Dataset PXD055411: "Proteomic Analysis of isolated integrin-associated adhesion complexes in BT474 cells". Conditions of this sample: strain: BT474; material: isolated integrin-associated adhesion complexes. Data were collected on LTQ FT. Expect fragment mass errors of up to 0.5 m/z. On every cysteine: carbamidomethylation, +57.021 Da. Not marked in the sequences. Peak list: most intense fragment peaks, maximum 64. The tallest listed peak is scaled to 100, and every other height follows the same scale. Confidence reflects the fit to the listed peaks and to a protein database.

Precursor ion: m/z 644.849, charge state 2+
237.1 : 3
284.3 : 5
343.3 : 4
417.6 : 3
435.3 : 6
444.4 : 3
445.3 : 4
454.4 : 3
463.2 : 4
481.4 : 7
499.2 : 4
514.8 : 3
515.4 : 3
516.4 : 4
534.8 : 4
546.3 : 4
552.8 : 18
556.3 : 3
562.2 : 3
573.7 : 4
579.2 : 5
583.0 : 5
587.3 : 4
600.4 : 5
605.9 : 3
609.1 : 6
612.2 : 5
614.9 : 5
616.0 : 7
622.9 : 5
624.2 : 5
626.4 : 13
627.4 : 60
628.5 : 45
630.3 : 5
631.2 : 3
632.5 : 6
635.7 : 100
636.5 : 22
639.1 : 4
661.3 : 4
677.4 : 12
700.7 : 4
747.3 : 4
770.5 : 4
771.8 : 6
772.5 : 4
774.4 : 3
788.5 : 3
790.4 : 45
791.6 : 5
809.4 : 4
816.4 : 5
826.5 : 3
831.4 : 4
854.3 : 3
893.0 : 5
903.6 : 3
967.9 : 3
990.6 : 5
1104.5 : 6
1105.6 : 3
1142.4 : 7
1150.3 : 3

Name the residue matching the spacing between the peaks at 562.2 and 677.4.
The interval measures 115.2 and matches aspartate (D), residue mass 115.0.

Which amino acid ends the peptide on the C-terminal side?
That is lysine (K).

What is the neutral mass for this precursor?
1287.683 Da, where the mass equals 2 times (m/z − 1.00728).

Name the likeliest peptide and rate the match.
ALNSIIDVYHK(ox) (0.99)

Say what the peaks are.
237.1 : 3 [?]
284.3 : 5 [?]
343.3 : 4 [?]
417.6 : 3 [?]
435.3 : 6 [?]
444.4 : 3 [?]
445.3 : 4 [y3-H2O]
454.4 : 3 [?]
463.2 : 4 [y3]
481.4 : 7 [b5-H2O]
499.2 : 4 [b5]
514.8 : 3 [?]
515.4 : 3 [?]
516.4 : 4 [?]
534.8 : 4 [?]
546.3 : 4 [?]
552.8 : 18 [y9++]
556.3 : 3 [?]
562.2 : 3 [y4]
573.7 : 4 [?]
579.2 : 5 [?]
583.0 : 5 [?]
587.3 : 4 [?]
600.4 : 5 [?]
605.9 : 3 [?]
609.1 : 6 [?]
612.2 : 5 [?]
614.9 : 5 [?]
616.0 : 7 [?]
622.9 : 5 [?]
624.2 : 5 [?]
626.4 : 13 [?]
627.4 : 60 [?]
628.5 : 45 [?]
630.3 : 5 [?]
631.2 : 3 [?]
632.5 : 6 [?]
635.7 : 100 [parent-H2O++]
636.5 : 22 [?]
639.1 : 4 [?]
661.3 : 4 [?]
677.4 : 12 [y5]
700.7 : 4 [?]
747.3 : 4 [?]
770.5 : 4 [?]
771.8 : 6 [?]
772.5 : 4 [y6-H2O]
774.4 : 3 [?]
788.5 : 3 [?]
790.4 : 45 [y6]
791.6 : 5 [y6 iso1]
809.4 : 4 [b8-NH3]
816.4 : 5 [?]
826.5 : 3 [b8]
831.4 : 4 [?]
854.3 : 3 [?]
893.0 : 5 [?]
903.6 : 3 [y7]
967.9 : 3 [?]
990.6 : 5 [y8]
1104.5 : 6 [y9]
1105.6 : 3 [y9 iso1]
1142.4 : 7 [?]
1150.3 : 3 [?]

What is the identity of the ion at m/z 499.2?
Identity of m/z 499.2: b5 - the first 5 residues (ALNSI), charge 1+.